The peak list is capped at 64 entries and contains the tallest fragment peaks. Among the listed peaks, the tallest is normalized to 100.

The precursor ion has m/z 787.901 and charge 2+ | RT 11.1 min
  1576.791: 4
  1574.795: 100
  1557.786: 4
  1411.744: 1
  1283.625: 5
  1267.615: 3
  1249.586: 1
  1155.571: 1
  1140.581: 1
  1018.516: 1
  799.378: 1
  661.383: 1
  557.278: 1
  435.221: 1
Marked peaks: 435.22: y4, 661.38: y6, 1018.52: y9, 1155.57: y10, 1283.63: y11, 1411.74: y12, 557.28: b4, 799.38: b6, 1140.58: b9, 1574.80: prec
Proposed peptide: YKQHNQDLINSSK [fairly high, 90%]
Molecular formula: C67H107N21O23
Calculated mass: 1573.7849 Da
Explained intensity: 90%
Backbone bonds with an ion: 7 of 12
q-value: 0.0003
Peptide ends: one end was not made by the enzyme

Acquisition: The sample was sourced from Flavobacterium johnsoniae. Protease: trypsin. The instrument used was timsTOF Pro.